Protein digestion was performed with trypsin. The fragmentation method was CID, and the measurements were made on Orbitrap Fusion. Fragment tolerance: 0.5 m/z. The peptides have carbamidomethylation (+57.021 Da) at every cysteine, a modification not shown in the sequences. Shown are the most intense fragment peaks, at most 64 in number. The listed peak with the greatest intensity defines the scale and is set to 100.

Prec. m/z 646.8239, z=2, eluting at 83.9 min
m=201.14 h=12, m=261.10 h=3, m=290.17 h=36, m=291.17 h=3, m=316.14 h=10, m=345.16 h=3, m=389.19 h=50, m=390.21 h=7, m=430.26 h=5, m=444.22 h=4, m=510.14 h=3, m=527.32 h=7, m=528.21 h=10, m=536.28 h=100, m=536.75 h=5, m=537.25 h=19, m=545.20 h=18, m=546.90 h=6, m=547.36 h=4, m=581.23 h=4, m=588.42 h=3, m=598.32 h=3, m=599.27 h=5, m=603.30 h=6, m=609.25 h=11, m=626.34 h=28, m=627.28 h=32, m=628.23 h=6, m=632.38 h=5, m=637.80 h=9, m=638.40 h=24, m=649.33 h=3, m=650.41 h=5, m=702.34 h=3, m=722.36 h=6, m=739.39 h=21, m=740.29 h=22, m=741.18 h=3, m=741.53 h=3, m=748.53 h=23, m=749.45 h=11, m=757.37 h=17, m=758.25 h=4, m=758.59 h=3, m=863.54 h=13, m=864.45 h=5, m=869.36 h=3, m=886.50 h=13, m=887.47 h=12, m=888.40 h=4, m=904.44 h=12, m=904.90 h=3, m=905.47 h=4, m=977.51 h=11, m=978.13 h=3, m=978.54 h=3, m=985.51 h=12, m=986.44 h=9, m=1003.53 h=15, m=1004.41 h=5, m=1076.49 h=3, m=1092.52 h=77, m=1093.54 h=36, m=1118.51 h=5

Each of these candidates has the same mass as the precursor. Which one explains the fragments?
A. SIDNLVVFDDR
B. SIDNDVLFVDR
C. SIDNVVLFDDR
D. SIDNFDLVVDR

(B)
b and y ions matched: 13 for A, 18 for B, 14 for C and 13 for D.

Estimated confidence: near certain
Peak annotations:
y2: 290.17
y3: 389.19
y4: 536.28
y5: 649.33
y6: 748.53
y7: 863.54
y8: 977.51
y9: 1092.52
y9^2: 546.90
y10^2: 603.30
b2: 201.14
b3: 316.14
b4: 430.26
b5: 545.20
b7: 757.37
b8: 904.44
b9: 1003.53
b10: 1118.51
y5-17: 632.38
b5-18: 527.32
b5-17: 528.21
b6-18: 626.34
b6-17: 627.28
b7-18: 739.39
b7-17: 740.29
b8-18: 886.50
b9-18: 985.51
precursor-18^2: 637.80
y3 iso1: 390.21
b6-17 iso1: 628.23
b7-17 iso1: 741.18
y6 iso1: 749.45
b7 iso1: 758.25
y7 iso1: 864.45
b9 iso1: 1004.41
y9 iso1: 1093.54